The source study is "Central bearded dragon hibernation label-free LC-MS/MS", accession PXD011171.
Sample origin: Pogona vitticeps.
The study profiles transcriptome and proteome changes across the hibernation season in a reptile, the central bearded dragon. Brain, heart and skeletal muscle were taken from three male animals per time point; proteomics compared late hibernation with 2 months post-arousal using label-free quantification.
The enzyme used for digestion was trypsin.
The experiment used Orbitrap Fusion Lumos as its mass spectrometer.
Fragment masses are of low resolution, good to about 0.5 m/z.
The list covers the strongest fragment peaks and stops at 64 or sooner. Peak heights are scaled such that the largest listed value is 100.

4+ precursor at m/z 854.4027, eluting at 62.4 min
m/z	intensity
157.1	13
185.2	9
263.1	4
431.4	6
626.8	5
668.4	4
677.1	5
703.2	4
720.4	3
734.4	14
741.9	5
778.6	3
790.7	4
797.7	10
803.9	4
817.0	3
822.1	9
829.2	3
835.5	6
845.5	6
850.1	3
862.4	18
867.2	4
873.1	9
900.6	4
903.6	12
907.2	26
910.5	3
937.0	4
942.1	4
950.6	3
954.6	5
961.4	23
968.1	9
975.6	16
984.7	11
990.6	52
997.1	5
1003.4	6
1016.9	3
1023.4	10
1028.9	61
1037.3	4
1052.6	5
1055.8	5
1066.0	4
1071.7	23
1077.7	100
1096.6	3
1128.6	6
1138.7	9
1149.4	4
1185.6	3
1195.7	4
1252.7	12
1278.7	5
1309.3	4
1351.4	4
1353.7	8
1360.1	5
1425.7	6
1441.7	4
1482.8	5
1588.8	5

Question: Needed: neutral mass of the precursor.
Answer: 3413.582 Da; that is (m/z − 1.00728) times 4.

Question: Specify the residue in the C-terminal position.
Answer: R, arginine.

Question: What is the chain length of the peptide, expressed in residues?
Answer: 28 residues.

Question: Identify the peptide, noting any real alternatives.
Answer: ALFDSYTNLERVAEYC[Carbamidomethyl]ETNYIQSTDKQR
ID confidence: 99%
Lower-ranked matches: none found

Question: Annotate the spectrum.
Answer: 157.1 -> a2 or y1-H2O; 185.2 -> b2; 431.4 -> y3; 626.8 -> y10 2+; 734.4 -> y6; 741.9 -> y12 2+; 797.7 -> y19 3+; 822.1 -> y13 2+; 845.5 -> y7-NH3; 862.4 -> y7; 873.1 -> y21 3+; 903.6 -> y14 2+; 907.2 -> y22 3+; 961.4 -> y23 3+; 968.1 -> y15 2+; 975.6 -> y8; 990.6 -> y24 3+; 1028.9 -> y25 3+; 1071.7 -> y26-H2O 3+; 1077.7 -> y26 3+; 1138.7 -> y9; 1195.7 -> y19 2+; 1252.7 -> y10; 1309.3 -> y21 2+; 1353.7 -> y11; 1360.1 -> y22 2+; 1441.7 -> y23 2+; 1482.8 -> y12

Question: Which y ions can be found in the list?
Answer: y3, y6, y7, y8, y9, y10, y11, y12, y13, y14, y15, y19, y21, y22, y23, y24, y25 and y26.

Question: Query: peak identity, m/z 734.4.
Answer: That peak, m/z 734.4, is y6: the last 6 residues (STDKQR), charge 1+.

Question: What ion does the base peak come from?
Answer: For m/z 1077.7, the assignment is y26 3+: the last 26 residues (FDSYTNLERVAEYCETNYIQSTDKQR), charge 3+.